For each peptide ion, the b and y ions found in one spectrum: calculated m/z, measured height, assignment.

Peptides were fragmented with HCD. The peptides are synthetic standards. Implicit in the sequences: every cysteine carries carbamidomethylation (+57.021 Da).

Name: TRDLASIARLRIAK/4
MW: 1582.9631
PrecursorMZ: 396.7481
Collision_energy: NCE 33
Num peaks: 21
147.113 9 y1
187.095 6 b3²⁺
218.150 3 y2
258.156 6 b2
331.234 2 y3
343.229 5 y9³⁺
366.908 2 y10³⁺
373.183 85 b3
414.282 12 y7²⁺
418.586 5 b11³⁺
456.281 3 b12³⁺
470.824 20 y8²⁺
479.960 3 b13³⁺
486.267 44 b4
494.979 4 y13³⁺
514.340 100 y9²⁺
549.859 43 y10²⁺
557.304 10 b5
606.401 2 y11²⁺
644.336 5 b6
663.914 1 y12²⁺

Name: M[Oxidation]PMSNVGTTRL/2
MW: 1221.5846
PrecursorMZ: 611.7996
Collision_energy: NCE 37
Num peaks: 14
132.102 7 y1
245.095 17 b2
288.203 4 y2
376.136 13 b3
389.251 7 y3
490.298 9 y4
538.282 7 y10²⁺
546.252 5 b10²⁺
547.320 74 y5
646.388 30 y6
760.431 32 y7
847.463 100 y8
978.504 46 y9
1075.556 29 y10

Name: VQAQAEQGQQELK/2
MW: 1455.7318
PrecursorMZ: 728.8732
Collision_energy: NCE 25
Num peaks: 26
147.113 12 y1
228.134 100 b2
260.197 12 y2
299.171 36 b3
389.239 9 y3
427.230 18 b4
498.267 15 b5
515.762 1 y9²⁺
517.298 11 y4
579.791 6 y10²⁺
615.310 32 y11²⁺
627.310 11 b6
645.357 5 y5
679.339 16 y12²⁺
702.378 35 y6
755.368 8 b7
812.390 2 b8
830.437 24 y7
940.448 4 b9
959.479 35 y8
1030.516 49 y9
1068.507 3 b10
1158.575 23 y10
1197.549 4 b11
1229.612 76 y11
1310.634 4 b12

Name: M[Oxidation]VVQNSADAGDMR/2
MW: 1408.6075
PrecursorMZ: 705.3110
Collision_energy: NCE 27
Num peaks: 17
175.119 7 y1
247.111 76 b2
306.159 47 y2
346.180 80 b3
474.238 11 b4
478.208 9 y4
532.725 4 y10²⁺
549.245 29 y5
582.259 9 y11²⁺
588.281 8 b5
631.793 4 y12²⁺
664.272 25 y6
735.309 26 y7
822.341 45 y8
936.384 81 y9
1064.443 100 y10
1163.511 99 y11

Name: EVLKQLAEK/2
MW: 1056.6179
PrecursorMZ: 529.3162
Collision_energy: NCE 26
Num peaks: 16
147.113 44 y1
229.118 45 b2
276.155 18 y2
342.202 8 b3
347.193 14 y3
358.719 14 y6²⁺
415.261 65 y7²⁺
460.277 17 y4
464.795 30 y8²⁺
588.335 38 y5
598.356 5 b5
711.440 9 b6
716.430 62 y6
782.477 17 b7
829.514 100 y7
911.520 20 b8

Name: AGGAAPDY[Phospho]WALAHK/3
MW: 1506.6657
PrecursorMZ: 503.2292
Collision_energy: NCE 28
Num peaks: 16
129.066 15 b2
147.113 12 y1
186.087 15 b3
257.124 7 b4
284.172 6 y2
328.162 3 b5
355.209 6 y3
468.293 7 y4
539.330 3 y5
590.763 100 y9²⁺
626.282 27 y10²⁺
690.311 6 y12²⁺
718.822 3 y13²⁺
968.439 3 y7
1083.466 6 y8
1180.519 15 y9

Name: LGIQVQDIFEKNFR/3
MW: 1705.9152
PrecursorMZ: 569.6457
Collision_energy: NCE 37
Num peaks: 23
171.113 30 b2
175.119 15 y1
284.197 8 b3
322.187 11 y2
412.255 6 b4
420.722 17 y6²⁺
436.230 28 y3
477.264 17 y7²⁺
511.324 2 b5
534.777 12 y8²⁺
564.325 48 y4
598.807 19 y9²⁺
648.341 28 y10²⁺
693.368 50 y5
712.370 9 y11²⁺
754.409 3 b7
768.912 2 y12²⁺
797.423 9 y13²⁺
840.436 100 y6
953.520 40 y7
1068.547 56 y8
1196.606 44 y9
1295.674 16 y10

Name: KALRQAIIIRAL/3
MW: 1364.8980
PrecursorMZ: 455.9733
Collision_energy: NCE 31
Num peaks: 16
132.102 1 y1
293.208 1 y5²⁺
334.714 4 b6²⁺
359.240 3 y3
391.256 6 b7²⁺
447.798 1 b8²⁺
472.324 16 y4
527.348 5 y9²⁺
583.890 29 y10²⁺
585.408 26 y5
619.409 100 y11²⁺
668.420 3 b6
698.492 4 y6
769.529 2 y7
781.504 2 b7
897.588 1 y8